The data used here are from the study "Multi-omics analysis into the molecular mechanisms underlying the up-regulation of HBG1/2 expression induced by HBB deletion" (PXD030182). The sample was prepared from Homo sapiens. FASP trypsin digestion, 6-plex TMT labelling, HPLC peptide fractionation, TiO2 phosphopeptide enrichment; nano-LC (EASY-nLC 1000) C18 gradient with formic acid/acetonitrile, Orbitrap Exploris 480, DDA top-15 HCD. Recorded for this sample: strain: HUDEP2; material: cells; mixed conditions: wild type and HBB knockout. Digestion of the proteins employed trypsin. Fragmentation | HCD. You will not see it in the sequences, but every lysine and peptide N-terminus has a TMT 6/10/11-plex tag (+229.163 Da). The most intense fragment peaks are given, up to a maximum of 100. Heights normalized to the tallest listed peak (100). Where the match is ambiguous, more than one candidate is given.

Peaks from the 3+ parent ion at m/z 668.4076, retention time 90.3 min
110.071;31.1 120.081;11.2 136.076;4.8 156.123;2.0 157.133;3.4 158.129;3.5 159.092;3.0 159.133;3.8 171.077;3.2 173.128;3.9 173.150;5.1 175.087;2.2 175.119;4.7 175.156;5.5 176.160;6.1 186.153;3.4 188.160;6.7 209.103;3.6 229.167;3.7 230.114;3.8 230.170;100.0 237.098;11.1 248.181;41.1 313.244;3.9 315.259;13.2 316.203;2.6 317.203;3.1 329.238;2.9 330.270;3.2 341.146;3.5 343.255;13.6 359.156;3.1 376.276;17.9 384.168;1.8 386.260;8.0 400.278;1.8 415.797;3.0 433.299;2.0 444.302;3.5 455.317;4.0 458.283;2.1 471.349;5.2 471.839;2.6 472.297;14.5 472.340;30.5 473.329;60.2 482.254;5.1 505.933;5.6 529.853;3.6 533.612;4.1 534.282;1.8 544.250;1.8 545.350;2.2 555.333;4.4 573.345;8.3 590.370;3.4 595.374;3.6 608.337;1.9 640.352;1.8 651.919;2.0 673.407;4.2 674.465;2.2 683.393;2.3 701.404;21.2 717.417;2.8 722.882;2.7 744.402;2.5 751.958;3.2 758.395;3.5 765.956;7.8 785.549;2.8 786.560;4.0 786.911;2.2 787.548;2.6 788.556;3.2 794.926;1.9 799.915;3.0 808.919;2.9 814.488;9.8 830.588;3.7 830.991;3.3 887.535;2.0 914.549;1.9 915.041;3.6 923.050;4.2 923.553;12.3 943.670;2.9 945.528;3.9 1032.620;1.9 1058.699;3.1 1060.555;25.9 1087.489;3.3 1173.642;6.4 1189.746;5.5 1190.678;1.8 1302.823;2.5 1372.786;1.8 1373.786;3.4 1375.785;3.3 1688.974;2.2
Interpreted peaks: y1+ at 376.28, y2+ at 473.33, y3+ at 830.59, y3++ at 415.80, y4+ at 943.67, y4++ at 472.34, y5+ at 1058.70, y5++ at 529.85, y6+ at 1189.75, y6++ at 595.37, y7+ at 1302.82, y7++ at 651.92, y10++ at 830.99, b1+ at 343.26, b2+ at 472.30, b3+ at 573.35, b4+ at 701.40, b5+ at 814.49, b6+ at 945.53, b7+ at 1060.56, b8+ at 1173.64, b9++ at 765.96, y2-H2O+ at 455.32, b3-H2O+ at 555.33, b4-H2O+ at 683.39, a1+ at 315.26, a2+ at 444.30, a3+ at 545.35, a4+ at 673.41, int. ETQ-H2O at 341.15, int. ETQ at 359.16, int. MDIK at 717.42, whole tag at 230.17
Proposed peptide: IETQIMDIKPK (confidence 90%)
Formula: C82[13C]12H162N17[15N]3O24S
Calculated mass: 2002.2105 Da
Intensity explained: 56%
Protein: Kinesin-like protein KIF20B (KIF20B, Q96Q89)
Protein's organism: Homo sapiens
Precursor neutral mass: 2002.201 Da
Residues whose order the peaks leave open: none